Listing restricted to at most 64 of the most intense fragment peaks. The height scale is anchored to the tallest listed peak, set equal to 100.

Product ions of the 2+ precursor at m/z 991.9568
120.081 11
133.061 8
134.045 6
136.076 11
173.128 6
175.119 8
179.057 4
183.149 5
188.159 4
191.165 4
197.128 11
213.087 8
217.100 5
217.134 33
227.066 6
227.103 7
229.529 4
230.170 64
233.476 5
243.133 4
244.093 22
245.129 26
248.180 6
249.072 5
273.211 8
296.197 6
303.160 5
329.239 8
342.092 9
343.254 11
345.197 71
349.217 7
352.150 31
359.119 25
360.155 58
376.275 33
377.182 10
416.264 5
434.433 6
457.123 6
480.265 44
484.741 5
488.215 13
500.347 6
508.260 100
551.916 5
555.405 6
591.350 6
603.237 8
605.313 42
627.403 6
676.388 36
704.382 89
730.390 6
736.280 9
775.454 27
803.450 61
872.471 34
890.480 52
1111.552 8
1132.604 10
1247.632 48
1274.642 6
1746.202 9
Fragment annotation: 120.081 F immonium; 134.045 y1; 136.076 Y immonium; 197.128 internal-PV; 213.087 internal-DP; 217.134 internal-PF-CO; 230.170 tag ion; 243.133 internal-IE; 244.093 internal-DQ; 245.129 internal-PF; 249.072 y2; 296.197 internal-PVV; 345.197 b1; 359.119 y3-H2O; 360.155 internal-DPF; 480.265 a2; 488.215 internal-PFDQ; 508.260 b2; 603.237 internal-PFDQD; 605.313 b3; 676.388 a4; 704.382 b4; 736.280 y6; 775.454 a5; 803.450 b5; 872.471 b6-H2O; 890.480 b6; 1132.604 b8; 1247.632 b9
Ranked matches: {"[+229.1629]-DYPVVSIEDPFDQDD": "99%"}
PTMs: a TMT 6/10/11-plex tag on the N-terminus; Formula: C85[13C]4H128N17[15N]O33; Precursor error: -0.3 ppm; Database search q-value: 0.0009; Precursor neutral mass: 1981.899 Da; Specificity: one end was not made by the enzyme

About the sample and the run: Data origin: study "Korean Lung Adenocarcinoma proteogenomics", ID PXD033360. The sample was taken from Homo sapiens. Proteogenomic study of lung adenocarcinoma in never-smokers lacking EGFR and ALK alterations, integrating genome, transcriptome and TMT-based proteome and phosphoproteome of tumors and adjacent normal tissue. Tumors were classified into proliferation, immune, angiogenesis and metabolism subgroups with distinct outcomes. Each run is one high-pH fraction of a TMT 10-plex set mixing several patients' samples. Experimental condition: material: lung tissue; clinical group: never-smoker lung adenocarcinoma without EGFR or ALK alteration; extract: tryptic peptides, high-pH reversed-phase fraction, global proteome; fraction: 9. Protease: trypsin. Instrument: Q Exactive (fragmentation by HCD).